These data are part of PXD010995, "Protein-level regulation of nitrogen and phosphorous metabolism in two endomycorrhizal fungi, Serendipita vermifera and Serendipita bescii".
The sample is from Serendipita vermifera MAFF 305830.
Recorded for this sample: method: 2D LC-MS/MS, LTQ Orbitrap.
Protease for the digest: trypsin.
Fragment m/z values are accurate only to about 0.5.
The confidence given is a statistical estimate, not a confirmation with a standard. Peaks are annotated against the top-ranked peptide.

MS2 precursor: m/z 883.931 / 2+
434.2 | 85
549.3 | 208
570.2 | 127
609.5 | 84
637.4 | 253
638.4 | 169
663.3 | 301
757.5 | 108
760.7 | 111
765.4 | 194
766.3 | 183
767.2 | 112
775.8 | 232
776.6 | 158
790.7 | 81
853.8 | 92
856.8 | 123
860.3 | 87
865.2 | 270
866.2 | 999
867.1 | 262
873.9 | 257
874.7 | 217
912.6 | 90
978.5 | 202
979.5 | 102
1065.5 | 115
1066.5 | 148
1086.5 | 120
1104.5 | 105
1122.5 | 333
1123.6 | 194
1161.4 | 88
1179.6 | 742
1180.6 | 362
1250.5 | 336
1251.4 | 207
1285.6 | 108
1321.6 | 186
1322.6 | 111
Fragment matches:
434.2: y3 +TWK
549.3: y4 +D
663.3: y5 +N
978.5: y8 +TTL
1065.5: y9 +S
1122.5: y10 +G
1179.6: y11 +G
1250.5: y12 +A
1321.6: y13 +A
1104.5: b13
570.2: b7-H2O
1086.5: b13-H2O
979.5: y8 iso1
1123.6: y10 iso1
1180.6: y11 iso1
1251.4: y12 iso1
1322.6: y13 iso1
Candidate sequences:
* VSTSAAAGGSTTLNDTWK | near certain
PTMs: none | Chemical formula: C74H119N21O29 | Calculated monoisotopic mass: 1765.8483 Da | Intensity explained: 46% | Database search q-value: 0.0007 | Species: Serendipita vermifera | Measured neutral mass: 1765.847 Da | Order not shown by the fragments: V1-A5, T11-L13, T16-K18